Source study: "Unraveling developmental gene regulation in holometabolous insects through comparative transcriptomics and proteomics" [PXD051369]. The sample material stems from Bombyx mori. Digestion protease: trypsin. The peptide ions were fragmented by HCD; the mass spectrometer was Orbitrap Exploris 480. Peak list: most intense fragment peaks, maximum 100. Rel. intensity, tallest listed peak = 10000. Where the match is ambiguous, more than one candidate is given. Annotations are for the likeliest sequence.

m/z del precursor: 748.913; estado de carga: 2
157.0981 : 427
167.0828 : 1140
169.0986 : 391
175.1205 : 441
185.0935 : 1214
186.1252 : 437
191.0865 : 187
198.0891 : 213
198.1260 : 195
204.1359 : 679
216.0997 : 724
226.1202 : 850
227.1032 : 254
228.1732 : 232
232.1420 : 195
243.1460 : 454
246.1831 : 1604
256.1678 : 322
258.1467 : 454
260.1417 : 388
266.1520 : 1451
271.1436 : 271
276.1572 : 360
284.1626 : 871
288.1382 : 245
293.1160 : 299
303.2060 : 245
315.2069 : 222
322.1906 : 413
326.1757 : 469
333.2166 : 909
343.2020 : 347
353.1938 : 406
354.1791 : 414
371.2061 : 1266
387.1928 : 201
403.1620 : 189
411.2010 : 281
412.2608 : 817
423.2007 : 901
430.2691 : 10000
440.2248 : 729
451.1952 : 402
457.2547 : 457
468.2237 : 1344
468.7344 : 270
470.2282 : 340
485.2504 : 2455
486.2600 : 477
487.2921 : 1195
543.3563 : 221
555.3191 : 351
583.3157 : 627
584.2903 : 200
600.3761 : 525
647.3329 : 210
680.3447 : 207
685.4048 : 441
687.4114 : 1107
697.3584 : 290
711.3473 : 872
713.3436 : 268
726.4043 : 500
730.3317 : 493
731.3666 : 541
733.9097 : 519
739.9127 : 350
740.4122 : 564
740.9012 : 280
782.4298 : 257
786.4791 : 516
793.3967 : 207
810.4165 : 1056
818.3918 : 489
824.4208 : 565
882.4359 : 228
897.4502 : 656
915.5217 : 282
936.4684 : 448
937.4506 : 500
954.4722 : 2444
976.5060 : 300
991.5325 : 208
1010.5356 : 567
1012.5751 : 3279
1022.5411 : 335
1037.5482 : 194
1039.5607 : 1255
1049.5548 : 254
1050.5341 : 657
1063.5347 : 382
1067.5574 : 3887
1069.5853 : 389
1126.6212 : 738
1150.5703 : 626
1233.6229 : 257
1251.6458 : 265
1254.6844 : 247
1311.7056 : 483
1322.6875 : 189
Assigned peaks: 246.1831 -> y2; 333.2166 -> y3; 430.2691 -> y4; 543.3563 -> y5; 600.3761 -> y6; 687.4114 -> y7; 786.4791 -> y8; 915.5217 -> y9; 1012.5751 -> y10; 1126.6212 -> y11; 1254.6844 -> y12; 1311.7056 -> y13; 243.1460 -> b2; 371.2061 -> b3; 485.2504 -> b4; 711.3473 -> b6; 810.4165 -> b7; 897.4502 -> b8; 954.4722 -> b9; 1067.5574 -> b10; 1251.6458 -> b12; 228.1732 -> y2-H2O; 315.2069 -> y3-H2O; 412.2608 -> y4-H2O; 226.1202 -> b2-NH3; 353.1938 -> b3-H2O; 354.1791 -> b3-NH3; 468.2237 -> b4-NH3; 793.3967 -> b7-NH3; 440.2248 -> b8-H2O++; 936.4684 -> b9-H2O; 937.4506 -> b9-NH3; 468.7344 -> b9-H2O++; 1049.5548 -> b10-H2O; 1050.5341 -> b10-NH3; 1233.6229 -> b12-H2O; 457.2547 -> a4; 1039.5607 -> a10; 739.9127 -> p-H2O++; 157.0981 -> int. PS-CO; 167.0828 -> int. PS-H2O; 185.0935 -> int. PS; 227.1032 -> int. PE; 258.1467 -> int. SGI; 266.1520 -> int. PSV-H2O; 284.1626 -> int. PSV; 326.1757 -> int. PEV; 470.2282 -> int. PEVSG; 583.3157 -> int. PEVSGI; 740.4122 -> p-H2O++ isotope
Rank 1: K[Carbamidomethyl]GQNPEVSGIPSVK
How sure: toss-up, 50%
Alternatives: [Carbamidomethyl]-KGQNPEVSGIPSVK [toss-up, 40%]